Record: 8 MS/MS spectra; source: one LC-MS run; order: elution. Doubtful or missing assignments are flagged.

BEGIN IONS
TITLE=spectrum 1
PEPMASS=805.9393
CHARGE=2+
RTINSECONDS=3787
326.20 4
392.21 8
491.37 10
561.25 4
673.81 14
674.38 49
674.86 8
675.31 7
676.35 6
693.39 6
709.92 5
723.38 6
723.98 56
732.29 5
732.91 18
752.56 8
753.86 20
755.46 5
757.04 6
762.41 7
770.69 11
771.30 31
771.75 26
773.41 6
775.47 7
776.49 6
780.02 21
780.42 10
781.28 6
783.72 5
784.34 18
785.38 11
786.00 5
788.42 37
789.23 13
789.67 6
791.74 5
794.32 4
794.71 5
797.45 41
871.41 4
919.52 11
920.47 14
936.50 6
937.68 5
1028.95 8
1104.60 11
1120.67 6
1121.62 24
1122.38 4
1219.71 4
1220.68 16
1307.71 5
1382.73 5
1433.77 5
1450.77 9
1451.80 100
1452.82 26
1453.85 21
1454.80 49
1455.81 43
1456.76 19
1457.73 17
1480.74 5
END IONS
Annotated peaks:
y11	1219.71
b1 +(+304.21)-S	392.21
b4 +VTT	693.39
b5 +S	780.42
b6 +R	936.50
b10^2	673.81
b5-H2O	762.41
b6-NH3	919.52
a5	752.56
b2 or y4	491.37
b5 13C	781.28
Sequence: (+304.21)-SVTTSRPSPEVF
Conf.: probable, 85%
Intensity explained: 10%
Protein: DUF194, DegV family (KY5_2686c, A0A291Q8F6)
Residues: 83-94
Measured neutral mass: 1609.864 Da
Specificity: one end was not made by the enzyme
Order taken from the database: V2-T4, P7-E10, V11-F12

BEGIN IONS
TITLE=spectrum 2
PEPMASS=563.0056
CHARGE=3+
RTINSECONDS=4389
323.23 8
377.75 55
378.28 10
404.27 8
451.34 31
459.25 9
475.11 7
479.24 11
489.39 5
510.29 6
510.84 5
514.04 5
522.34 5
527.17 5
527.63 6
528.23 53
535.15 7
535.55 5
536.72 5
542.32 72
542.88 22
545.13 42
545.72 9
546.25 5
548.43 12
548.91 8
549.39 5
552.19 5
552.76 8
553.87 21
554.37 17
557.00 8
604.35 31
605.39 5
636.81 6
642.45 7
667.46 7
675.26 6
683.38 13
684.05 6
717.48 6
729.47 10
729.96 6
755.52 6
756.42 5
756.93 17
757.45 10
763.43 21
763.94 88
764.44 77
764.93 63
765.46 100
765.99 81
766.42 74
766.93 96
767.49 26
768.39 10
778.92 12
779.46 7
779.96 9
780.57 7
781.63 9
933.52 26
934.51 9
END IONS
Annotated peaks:
y3^2 +K(+304.21)FR	377.75
y6^2 +LTD	542.32
y8^2 +AE	642.45
b1 +(+304.21)-V	404.27
b3 +AE	604.35
b4 +L	717.48
b6 +TD	933.52
b7^2 +K(+304.21)	683.38
b8^2 +F	756.93
b3 13C	605.39
b6 13C	934.51
Sequence: (+304.21)-VAELTDK(+304.21)FR
Conf.: likely, 75%
Measured neutral mass: 1685.995 Da

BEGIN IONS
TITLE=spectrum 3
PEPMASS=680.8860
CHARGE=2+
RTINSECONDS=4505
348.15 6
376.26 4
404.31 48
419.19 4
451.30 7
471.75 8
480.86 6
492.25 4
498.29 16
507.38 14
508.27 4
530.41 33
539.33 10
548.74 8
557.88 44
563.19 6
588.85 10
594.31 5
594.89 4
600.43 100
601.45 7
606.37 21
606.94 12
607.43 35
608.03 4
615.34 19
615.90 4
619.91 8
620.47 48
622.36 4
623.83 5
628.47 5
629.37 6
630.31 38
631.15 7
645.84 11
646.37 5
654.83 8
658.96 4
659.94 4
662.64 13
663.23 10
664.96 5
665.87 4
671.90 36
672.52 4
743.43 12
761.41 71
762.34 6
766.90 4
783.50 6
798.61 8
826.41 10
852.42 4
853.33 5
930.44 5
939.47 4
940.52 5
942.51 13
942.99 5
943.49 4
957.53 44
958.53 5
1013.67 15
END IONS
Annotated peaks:
y3 +TDL	348.15
y4 +A	419.19
y8	761.41
y10 +PV	957.53
b1 +(+304.21)-V	404.31
b3 +PV	600.43
b5 +PT	798.61
b7 +GS	942.51
b8 +A	1013.67
y7-H2O	646.37
y8-H2O	743.43
y10-H2O	939.47
a1	376.26
prec-H2O^2	671.90
b3 13C	601.45
y8 13C	762.34
y10 13C	958.53
Sequence: (+304.21)-VPVPTGSATDL
Conf.: confident, 99%
Intensity explained: 43%
Protein: NAD-dependent glyceraldehyde-3-phosphate dehydrogenase (KY5_1871c, A0A291Q5A1)
Residues: 235-245
Measured neutral mass: 1359.757 Da
Specificity: one end was not made by the enzyme
Order taken from the database: P2-V3, P4-T5, G6-S7, T9-L11

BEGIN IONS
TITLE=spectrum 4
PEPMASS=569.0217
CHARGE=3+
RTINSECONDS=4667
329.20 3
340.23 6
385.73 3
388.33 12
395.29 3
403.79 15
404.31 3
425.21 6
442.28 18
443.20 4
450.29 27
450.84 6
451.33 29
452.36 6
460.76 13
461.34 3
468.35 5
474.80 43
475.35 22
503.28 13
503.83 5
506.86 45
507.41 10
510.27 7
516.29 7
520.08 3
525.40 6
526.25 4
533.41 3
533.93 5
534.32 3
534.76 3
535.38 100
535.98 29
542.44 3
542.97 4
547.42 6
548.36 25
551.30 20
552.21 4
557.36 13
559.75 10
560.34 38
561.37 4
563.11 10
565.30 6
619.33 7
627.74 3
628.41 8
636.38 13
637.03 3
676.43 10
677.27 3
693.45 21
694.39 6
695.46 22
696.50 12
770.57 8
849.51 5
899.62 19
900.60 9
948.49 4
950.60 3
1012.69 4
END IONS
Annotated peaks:
y1 +K(+304.21)	451.33
y2 +N	565.30
y3 +A	636.38
y4 +G	693.45
y5^2 +L	403.79
y6^2 +E	468.35
b1 +(+304.21)-V	404.31
b2 +G	461.34
b3 +V	560.34
b5 +PI	770.57
b5^2	385.73
b6 +E	899.62
b6^2	450.29
b7 +L	1012.69
b7^2	506.86
b8^2 +G	535.38
y2-NH3	548.36
y4-NH3	676.43
b3-H2O	542.44
prec-H2O^3	563.11
y1 13C	452.36
b3 13C	561.37
y4-NH3 13C	677.27
y4 13C	694.39
b6 13C	900.60
Sequence: (+304.21)-VGVPIELGANK(+304.21)
Conf.: confident, 99%
Intensity explained: 54%
Measured neutral mass: 1704.043 Da
Specificity: one end was not made by the enzyme
Order taken from the database: P4-I5

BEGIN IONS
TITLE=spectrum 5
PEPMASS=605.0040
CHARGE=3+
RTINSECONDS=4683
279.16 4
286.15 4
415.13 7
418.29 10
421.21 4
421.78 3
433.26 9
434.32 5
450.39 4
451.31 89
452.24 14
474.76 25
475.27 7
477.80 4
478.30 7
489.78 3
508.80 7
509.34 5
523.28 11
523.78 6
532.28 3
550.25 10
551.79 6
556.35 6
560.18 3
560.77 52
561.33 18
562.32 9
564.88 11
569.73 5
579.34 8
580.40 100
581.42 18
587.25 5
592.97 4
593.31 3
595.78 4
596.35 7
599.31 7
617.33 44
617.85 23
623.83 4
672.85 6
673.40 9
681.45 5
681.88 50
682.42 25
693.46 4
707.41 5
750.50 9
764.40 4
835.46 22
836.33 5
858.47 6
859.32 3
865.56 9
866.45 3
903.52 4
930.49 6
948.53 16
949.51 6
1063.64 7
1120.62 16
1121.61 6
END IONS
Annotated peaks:
y1 +K(+304.21)	451.31
y2 +E	580.40
y3 +L	693.46
y4 +G	750.50
y5 +N(+0.98)	865.56
y5^2	433.26
y6^2 +I	489.78
b3 +(+304.21)-ESW	707.41
b4 +G	764.40
b5 +A	835.46
b5^2	418.29
b6 +I	948.53
b6^2	474.76
b7 +N(+0.98)	1063.64
b7^2	532.28
b8 +G	1120.62
b8^2	560.77
b9^2 +L	617.33
b10^2 +E	681.88
b6-H2O	930.49
b7-H2O^2	523.28
y1 13C	452.24
y2 13C	581.42
b5 13C	836.33
y5 13C	866.45
b6 13C	949.51
b8 13C	1121.61
Sequence: (+304.21)-ESWGAIN(+0.98)GLEK(+304.21)
Conf.: probable, 90%
Intensity explained: 68%
Protein: Superoxide dismutase (KY5_2762, A0A291Q7L3)
Residues: 54-64
Measured neutral mass: 1811.990 Da
Order taken from the database: E1-W3

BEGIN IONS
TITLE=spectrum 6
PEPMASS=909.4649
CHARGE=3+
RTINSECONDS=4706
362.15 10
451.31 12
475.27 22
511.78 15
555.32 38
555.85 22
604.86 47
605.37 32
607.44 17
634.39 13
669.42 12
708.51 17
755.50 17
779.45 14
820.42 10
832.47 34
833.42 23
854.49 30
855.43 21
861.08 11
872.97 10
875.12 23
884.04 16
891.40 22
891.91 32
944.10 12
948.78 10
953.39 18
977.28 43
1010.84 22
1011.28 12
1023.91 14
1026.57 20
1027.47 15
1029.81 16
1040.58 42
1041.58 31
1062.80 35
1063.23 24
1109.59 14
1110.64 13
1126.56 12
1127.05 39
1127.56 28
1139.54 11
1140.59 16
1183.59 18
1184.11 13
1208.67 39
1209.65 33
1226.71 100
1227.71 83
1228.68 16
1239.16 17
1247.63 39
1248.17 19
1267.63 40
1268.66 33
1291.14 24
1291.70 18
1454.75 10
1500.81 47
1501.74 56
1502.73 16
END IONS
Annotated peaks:
y3 +QSQ	362.15
y4 +L	475.27
y8	832.47
y15	1500.81
b4	755.50
b5 +V	854.49
b7 +SV	1040.58
b9 +SV	1226.71
b15^2	891.91
b20^2	1127.05
b22^2 +LQ	1247.63
b8-H2O	1109.59
b9-H2O	1208.67
b8 or y11-NH3	1127.56
y8 13C	833.42
b7 13C	1041.58
b9-H2O 13C	1209.65
b9 13C	1227.71
Sequence: (+304.21)-ATYDVSVSVPDGSQAISNGVLQSQ
Conf.: probable, 90%
Intensity explained: 42%
Protein: Aminopeptidase N (KY5_7107c, A0A291QL00)
Residues: 174-197
Measured neutral mass: 2725.373 Da
Specificity: one end was not made by the enzyme
Order taken from the database: A1-D4, S6-V7, S8-V9, P10-A15, S17-V20, S23-Q24

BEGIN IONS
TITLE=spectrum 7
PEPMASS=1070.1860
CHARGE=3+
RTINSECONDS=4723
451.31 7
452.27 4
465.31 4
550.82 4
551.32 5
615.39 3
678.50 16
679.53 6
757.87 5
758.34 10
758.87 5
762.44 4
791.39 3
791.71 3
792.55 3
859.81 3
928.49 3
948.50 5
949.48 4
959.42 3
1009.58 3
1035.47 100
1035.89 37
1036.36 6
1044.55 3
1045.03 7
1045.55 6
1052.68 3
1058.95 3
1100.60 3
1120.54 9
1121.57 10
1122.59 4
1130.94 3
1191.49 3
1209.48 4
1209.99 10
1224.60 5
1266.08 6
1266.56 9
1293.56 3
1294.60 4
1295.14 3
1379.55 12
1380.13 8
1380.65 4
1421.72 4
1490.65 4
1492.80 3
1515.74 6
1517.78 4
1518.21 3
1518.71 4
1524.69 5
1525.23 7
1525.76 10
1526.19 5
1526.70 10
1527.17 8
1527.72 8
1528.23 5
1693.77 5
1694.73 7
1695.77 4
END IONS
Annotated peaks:
y1 +K(+304.21)	451.31
y4 +GGL	678.50
y6 +HL	928.49
y8 +GD	1100.60
y8^2	550.82
y13	1515.74
y13^2	758.34
y19^2	1009.58
y20^2 +A	1045.03
y22^2 +GD	1130.94
b2 +(+304.21)-FY	615.39
b3 +F	762.44
b5 +GE	948.50
b7 +GD	1120.54
b8 +A	1191.49
b14	1693.77
b22^2	1209.99
b23^2 +L	1266.08
b24^2 +G	1294.60
y20-H2O^2	1035.89
b26^2 or y26^2	1379.55
y4 13C	679.53
Sequence: (+304.21)-FYFGEGDATGAASDAGN(+0.98)GDGDHLGGLK(+304.21)
Conf.: likely, 65%
Measured neutral mass: 3207.536 Da

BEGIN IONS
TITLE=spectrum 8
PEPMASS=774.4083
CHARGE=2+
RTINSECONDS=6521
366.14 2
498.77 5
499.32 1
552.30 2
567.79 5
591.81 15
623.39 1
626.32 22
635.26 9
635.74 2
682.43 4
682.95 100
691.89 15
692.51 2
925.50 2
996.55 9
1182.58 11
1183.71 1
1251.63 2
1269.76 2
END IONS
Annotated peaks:
y3 +SLF	366.14
y4 +W	552.30
b6	925.50
b7 +A	996.55
b8 +W	1182.58
b9 +S	1269.76
b9-H2O	1251.63
b8 13C	1183.71
Sequence: (+304.21)-AEATTFAWSLF
Conf.: probable, 90%
Intensity explained: 15%
Protein: Phosphatase (KY5_4167, A0A291QCK8)
Residues: 554-564
Measured neutral mass: 1546.802 Da
Specificity: one end was not made by the enzyme
Order taken from the database: A1-F6, L10-F11

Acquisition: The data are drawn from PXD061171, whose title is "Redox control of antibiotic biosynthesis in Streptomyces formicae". The sample under study is from Streptomyces formicae. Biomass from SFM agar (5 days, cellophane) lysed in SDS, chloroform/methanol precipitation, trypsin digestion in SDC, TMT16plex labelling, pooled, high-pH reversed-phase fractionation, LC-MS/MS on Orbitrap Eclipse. Sample conditions: material: whole-cell biomass; medium: SFM agar; time: 5 days growth. The protein sample was treated with trypsin for digestion. These are CID spectra acquired on Orbitrap Eclipse. Fragment m/z values are accurate only to about 0.5.